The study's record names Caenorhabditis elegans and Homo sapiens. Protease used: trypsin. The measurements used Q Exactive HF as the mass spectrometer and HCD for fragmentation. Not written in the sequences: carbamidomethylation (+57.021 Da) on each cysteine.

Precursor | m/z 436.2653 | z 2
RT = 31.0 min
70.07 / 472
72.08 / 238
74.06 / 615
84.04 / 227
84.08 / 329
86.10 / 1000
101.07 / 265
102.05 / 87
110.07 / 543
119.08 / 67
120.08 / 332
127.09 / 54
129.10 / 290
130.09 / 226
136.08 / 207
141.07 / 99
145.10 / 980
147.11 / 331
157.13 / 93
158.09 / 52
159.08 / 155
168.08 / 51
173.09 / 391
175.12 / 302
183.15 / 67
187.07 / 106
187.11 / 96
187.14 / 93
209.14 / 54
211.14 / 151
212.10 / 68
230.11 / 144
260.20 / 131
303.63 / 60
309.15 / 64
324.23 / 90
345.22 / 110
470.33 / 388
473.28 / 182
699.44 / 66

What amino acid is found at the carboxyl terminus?
K (lysine).

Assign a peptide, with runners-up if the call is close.
TATQPLLK (98%)

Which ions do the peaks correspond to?
70.07 immonium P, 74.06 a1, 84.04 immonium Q-NH3, 84.08 immonium K-NH3, 86.10 immonium L/I, 101.07 immonium Q, 129.10 y1-H2O, 130.09 y1-NH3, 145.10 a2, 147.11 y1, 173.09 b2, 183.15 PL-CO internal, 211.14 PL internal, 212.10 TQ-H2O internal, 230.11 TQ internal, 260.20 y2, 324.23 PLL internal, 470.33 y4, 699.44 y6